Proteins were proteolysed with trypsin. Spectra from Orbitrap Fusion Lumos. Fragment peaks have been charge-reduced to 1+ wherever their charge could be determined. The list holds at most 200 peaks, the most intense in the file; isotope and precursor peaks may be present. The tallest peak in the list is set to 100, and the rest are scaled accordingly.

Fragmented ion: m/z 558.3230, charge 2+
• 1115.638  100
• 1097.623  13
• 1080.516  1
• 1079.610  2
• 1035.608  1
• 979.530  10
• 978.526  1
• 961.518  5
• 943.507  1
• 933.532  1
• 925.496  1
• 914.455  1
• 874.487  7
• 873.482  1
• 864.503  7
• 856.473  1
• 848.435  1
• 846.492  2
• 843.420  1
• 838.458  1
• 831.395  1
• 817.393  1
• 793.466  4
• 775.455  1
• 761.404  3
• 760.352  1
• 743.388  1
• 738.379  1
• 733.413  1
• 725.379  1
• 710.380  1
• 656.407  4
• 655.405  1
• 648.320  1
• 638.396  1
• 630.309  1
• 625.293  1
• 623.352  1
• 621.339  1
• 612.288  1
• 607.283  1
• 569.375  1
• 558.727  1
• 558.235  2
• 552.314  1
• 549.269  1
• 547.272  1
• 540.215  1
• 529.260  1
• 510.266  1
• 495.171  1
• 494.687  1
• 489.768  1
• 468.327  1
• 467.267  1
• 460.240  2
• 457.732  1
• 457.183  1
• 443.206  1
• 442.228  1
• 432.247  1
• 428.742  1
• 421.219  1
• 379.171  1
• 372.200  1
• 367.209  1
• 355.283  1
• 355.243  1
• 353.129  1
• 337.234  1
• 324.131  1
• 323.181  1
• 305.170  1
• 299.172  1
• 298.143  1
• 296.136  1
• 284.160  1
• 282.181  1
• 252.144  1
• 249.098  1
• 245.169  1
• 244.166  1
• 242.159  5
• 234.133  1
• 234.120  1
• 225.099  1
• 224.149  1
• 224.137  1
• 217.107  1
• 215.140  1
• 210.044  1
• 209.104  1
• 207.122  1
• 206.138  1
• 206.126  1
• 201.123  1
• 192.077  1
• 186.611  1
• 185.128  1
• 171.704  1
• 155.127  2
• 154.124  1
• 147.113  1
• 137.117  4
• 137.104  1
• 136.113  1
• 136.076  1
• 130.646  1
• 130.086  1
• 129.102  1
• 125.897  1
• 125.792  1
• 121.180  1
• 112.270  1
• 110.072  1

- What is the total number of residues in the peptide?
  10 residues in total.

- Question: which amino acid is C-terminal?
  Lysine (K)

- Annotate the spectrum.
  y1+ = 155.127, y2+ = 242.159, y3+ = 355.243, y4+ = 468.327, y5+ = 569.375, y6+ = 656.407, y7+ = 793.466, y8+ = 864.503, y9+ = 979.530, b2+ = 252.144, b3+ = 323.181, b4+ = 460.240, b5+ = 547.272, b6+ = 648.320, b7+ = 761.404, b8+ = 874.487, b9+ = 961.518, y1-H2O+ = 137.117, y3-H2O+ = 337.234, y6-H2O+ = 638.396, y7-H2O+ = 775.455, y8-H2O+ = 846.492, b2-H2O+ = 234.133, b3-H2O+ = 305.170, b4-H2O+ = 442.228, b5-H2O+ = 529.260, b6-H2O+ = 630.309, b7-H2O+ = 743.388, b7-H2O++ = 372.200, b8-H2O+ = 856.473, b8-H2O++ = 428.742, b9-H2O+ = 943.507, a2+ = 224.149, a4+ = 432.247, a7+ = 733.413, parent+ = 1115.638, int AHS = 296.136, int DAH = 324.131, imm(H) = 110.072

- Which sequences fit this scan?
  1) K(+8)DAHSTLLSK(+8): 0.99

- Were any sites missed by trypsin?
  It has none.